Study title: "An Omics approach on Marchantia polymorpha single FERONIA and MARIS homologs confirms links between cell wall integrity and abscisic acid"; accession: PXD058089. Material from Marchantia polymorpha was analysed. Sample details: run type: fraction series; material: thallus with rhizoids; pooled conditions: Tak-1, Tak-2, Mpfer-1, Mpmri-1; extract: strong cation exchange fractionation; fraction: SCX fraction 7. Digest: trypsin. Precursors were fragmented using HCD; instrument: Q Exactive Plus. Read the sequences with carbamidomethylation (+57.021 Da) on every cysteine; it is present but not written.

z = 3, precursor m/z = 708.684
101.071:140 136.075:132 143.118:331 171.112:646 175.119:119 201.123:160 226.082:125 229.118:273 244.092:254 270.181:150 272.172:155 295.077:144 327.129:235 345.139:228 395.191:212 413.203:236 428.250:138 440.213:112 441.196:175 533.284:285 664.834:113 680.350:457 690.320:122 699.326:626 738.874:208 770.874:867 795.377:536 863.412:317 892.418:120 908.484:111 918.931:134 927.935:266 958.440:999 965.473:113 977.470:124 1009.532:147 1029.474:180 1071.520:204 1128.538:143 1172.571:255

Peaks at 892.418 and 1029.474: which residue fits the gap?
The peaks are 137.056 apart, matching histidine (H) with residue mass 137.059.

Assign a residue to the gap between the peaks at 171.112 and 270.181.
They sit 99.069 apart, and that matches valine (V) (residue mass 99.068).

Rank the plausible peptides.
{"VAVEGQPDSIVHDIENM[Oxidation]VR": 0.99}

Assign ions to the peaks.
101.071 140 immonium Q
136.075 132 ?
143.118 331 a2
171.112 646 b2
175.119 119 y1
201.123 160 ?
226.082 125 ?
229.118 273 ?
244.092 254 ?
270.181 150 b3
272.172 155 ?
295.077 144 ?
327.129 235 ?
345.139 228 ?
395.191 212 ?
413.203 236 internal PDSI
428.250 138 ?
440.213 112 ?
441.196 175 ?
533.284 285 ?
664.834 113 y11²⁺
680.350 457 ?
690.320 122 ?
699.326 626 ?
738.874 208 y13-CH4SO²⁺
770.874 867 y13²⁺
795.377 536 ?
863.412 317 y15²⁺
892.418 120 y7
908.484 111 ?
918.931 134 y16-H2O²⁺
927.935 266 y16²⁺
958.440 999 ?
965.473 113 y8-CH4SO
977.470 124 y17²⁺
1009.532 147 ?
1029.474 180 y8
1071.520 204 ?
1128.538 143 y9
1172.571 255 ?
Probable co-eluting peptide: QDTIYDFGGFPR (2+, m/z 708.33): 244.092 is b2, 272.172 is y2, 345.139 is b3, 533.284 is y5, 680.350 is y6, 795.377 is y7, 958.440 is y8, 1071.520 is y9, 1172.571 is y10